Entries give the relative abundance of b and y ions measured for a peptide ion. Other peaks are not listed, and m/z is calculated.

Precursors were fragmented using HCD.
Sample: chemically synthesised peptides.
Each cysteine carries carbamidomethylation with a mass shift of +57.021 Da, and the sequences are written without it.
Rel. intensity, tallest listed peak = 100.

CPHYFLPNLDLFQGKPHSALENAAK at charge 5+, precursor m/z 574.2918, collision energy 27
-----
(147.113, 6) (y1)
(218.150, 1) (y2)
(353.144, 14) (b5++)
(395.150, 5) (b3)
(403.230, 4) (y4)
(409.686, 7) (b6++)
(450.909, 2) (y13+++)
(458.213, 5) (b7++)
(499.932, 6) (y14+++)
(515.234, 4) (b8++)
(519.272, 15) (y10++)
(532.273, 6) (y5)
(537.626, 5) (y15+++)
(558.213, 11) (b4)
(575.969, 11) (y16+++)
(583.320, 2) (y11++)
(611.831, 22) (y12++)
(613.664, 11) (y17+++)
(629.290, 4) (b10++)
(643.322, 1) (b16+++)
(645.357, 7) (y6)
(651.678, 14) (y18+++)
(675.860, 18) (y13++)
(684.029, 100) (y19+++)
(685.832, 1) (b11++)
(705.281, 52) (b5)
(716.394, 6) (y7)
(721.723, 4) (y20+++)
(749.394, 22) (y14++)
(803.426, 6) (y8)
(805.936, 9) (y15++)
(818.365, 39) (b6)
(863.450, 13) (y16++)
(919.992, 6) (y17++)
(977.013, 6) (y18++)
(1029.461, 2) (b8)
(1037.537, 7) (y10)
-----

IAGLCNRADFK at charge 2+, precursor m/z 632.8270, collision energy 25
-----
(294.181, 88) (y2)
(540.766, 38) (y9++)
(576.285, 38) (y10++)
(910.420, 12) (y7)
(971.473, 100) (b9)
(1080.526, 12) (y9)
-----

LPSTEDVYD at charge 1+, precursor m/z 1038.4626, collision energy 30
-----
(211.144, 23) (b2)
(297.108, 11) (y2)
(298.176, 17) (b3)
(399.224, 11) (b4)
(528.266, 16) (b5)
(643.293, 100) (b6)
(742.362, 36) (b7)
(905.425, 8) (b8)
(925.379, 12) (y8)
-----

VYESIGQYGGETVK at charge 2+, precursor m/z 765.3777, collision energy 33
-----
(147.113, 33) (y1)
(246.181, 6) (y2)
(263.139, 64) (b2)
(347.229, 15) (y3)
(392.182, 13) (b3)
(476.271, 7) (y4)
(479.214, 11) (b4)
(533.293, 9) (y5)
(590.314, 29) (y6)
(592.298, 6) (b5)
(753.378, 32) (y7)
(881.436, 8) (y8)
(938.458, 100) (y9)
(1051.542, 20) (y10)
(1138.574, 38) (y11)
(1267.616, 25) (y12)
(1430.680, 3) (y13)
-----

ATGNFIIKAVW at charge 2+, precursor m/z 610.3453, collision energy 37
-----
(173.092, 50) (b2)
(205.097, 100) (y1)
(230.114, 2) (b3)
(304.166, 27) (y2)
(344.156, 17) (b4)
(375.203, 18) (y3)
(491.225, 28) (b5)
(503.298, 53) (y4)
(604.309, 15) (b6)
(616.382, 37) (y5)
(717.393, 5) (b7)
(729.466, 13) (y6)
(845.488, 8) (b8)
(876.534, 3) (y7)
(916.525, 24) (b9)
(1015.594, 5) (b10)
(1047.599, 1) (y9)
-----

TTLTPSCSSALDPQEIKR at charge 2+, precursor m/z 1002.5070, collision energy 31
-----
(175.119, 10) (y1)
(203.103, 11) (b2)
(303.214, 4) (y2)
(316.187, 5) (b3)
(416.298, 4) (y3)
(417.234, 9) (b4)
(545.341, 1) (y4)
(702.351, 2) (y12++)
(745.867, 1) (y13++)
(770.452, 100) (y6)
(794.393, 22) (y14++)
(844.917, 6) (y15++)
(885.479, 11) (y7)
(998.563, 8) (y8)
(1069.600, 8) (y9)
(1156.632, 7) (y10)
(1243.664, 10) (y11)
(1403.695, 4) (y12)
(1490.727, 5) (y13)
(1587.780, 33) (y14)
(1688.827, 2) (y15)
-----

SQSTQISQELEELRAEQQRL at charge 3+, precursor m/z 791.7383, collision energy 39
-----
(132.102, 10) (y1)
(216.098, 100) (b2)
(288.203, 8) (y2)
(303.130, 17) (b3)
(450.754, 12) (y7++)
(507.296, 21) (y8++)
(544.320, 14) (y4)
(571.817, 11) (y9++)
(636.339, 12) (y10++)
(673.363, 6) (y5)
(692.881, 18) (y11++)
(744.400, 20) (y6)
(757.402, 7) (y12++)
(821.431, 10) (y13++)
(864.947, 83) (y14++)
(921.489, 38) (y15++)
(985.519, 12) (y16++)
(1036.043, 12) (y17++)
(1079.559, 27) (y18++)
(1142.628, 5) (y9)
-----

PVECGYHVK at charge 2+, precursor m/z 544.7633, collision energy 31
-----
(147.113, 11) (y1)
(197.128, 44) (b2)
(246.181, 12) (y2)
(326.171, 13) (b3)
(382.181, 2) (y6++)
(383.240, 14) (y3)
(422.176, 27) (b7++)
(446.703, 2) (y7++)
(471.711, 4) (b8++)
(486.202, 3) (b4)
(496.237, 4) (y8++)
(543.223, 2) (b5)
(546.303, 4) (y4)
(603.325, 13) (y5)
(706.286, 7) (b6)
(763.356, 33) (y6)
(843.345, 17) (b7)
(892.398, 100) (y7)
(942.414, 5) (b8)
(991.467, 44) (y8)
-----

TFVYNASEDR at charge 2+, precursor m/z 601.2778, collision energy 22
-----
(175.119, 2) (y1)
(249.123, 100) (b2)
(290.146, 4) (y2)
(348.192, 45) (b3)
(419.188, 4) (y3)
(427.686, 2) (y7++)
(477.220, 20) (y8++)
(506.221, 22) (y4)
(511.255, 7) (b4)
(550.754, 6) (y9++)
(577.258, 17) (y5)
(625.298, 3) (b5)
(691.301, 33) (y6)
(696.335, 4) (b6)
(854.364, 72) (y7)
(953.432, 67) (y8)
-----